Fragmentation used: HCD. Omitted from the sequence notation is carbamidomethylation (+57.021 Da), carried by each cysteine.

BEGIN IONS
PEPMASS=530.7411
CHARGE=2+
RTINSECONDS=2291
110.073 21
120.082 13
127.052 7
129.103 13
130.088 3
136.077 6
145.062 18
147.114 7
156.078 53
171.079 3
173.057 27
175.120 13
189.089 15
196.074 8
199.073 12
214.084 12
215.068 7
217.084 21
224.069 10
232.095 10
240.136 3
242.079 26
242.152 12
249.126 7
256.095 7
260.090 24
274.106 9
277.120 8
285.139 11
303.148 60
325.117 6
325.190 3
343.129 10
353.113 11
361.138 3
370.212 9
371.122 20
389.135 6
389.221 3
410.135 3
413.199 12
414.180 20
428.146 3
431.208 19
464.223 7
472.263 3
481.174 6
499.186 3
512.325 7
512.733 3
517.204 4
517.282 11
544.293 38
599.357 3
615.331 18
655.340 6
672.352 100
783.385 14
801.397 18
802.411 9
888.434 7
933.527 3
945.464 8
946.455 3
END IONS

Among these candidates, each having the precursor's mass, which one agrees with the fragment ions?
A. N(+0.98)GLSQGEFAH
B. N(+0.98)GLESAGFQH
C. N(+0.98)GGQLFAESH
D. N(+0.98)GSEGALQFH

D - N(+0.98)GSEGALQFH. b and y ion matches: 3 for A, 4 for B, 3 for C and 11 for D.

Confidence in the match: 0.99
Fragment ions:
ion	m/z
y1	156.078
y2	303.148
y3	431.208
y4	544.293
y5	615.331
y6	672.352
y7	801.397
y8	888.434
b2	173.057
b3	260.090
b4	389.135
y2-18	285.139
y3-18	413.199
y3-17	414.180
y7-18	783.385
y9-18^2+	464.223
b3-18	242.079
b4-18	371.122
b5-18	428.146
b6-18	499.186
a2	145.062
a3	232.095
a4	361.138
int. SE-28	189.089
int. SE-18	199.073
int. SE	217.084
int. LQ	242.152
int. GSE-18	256.095
int. GSE	274.106
int. GALQ	370.212
int. LQF	389.221
H immonium	110.073
F immonium	120.082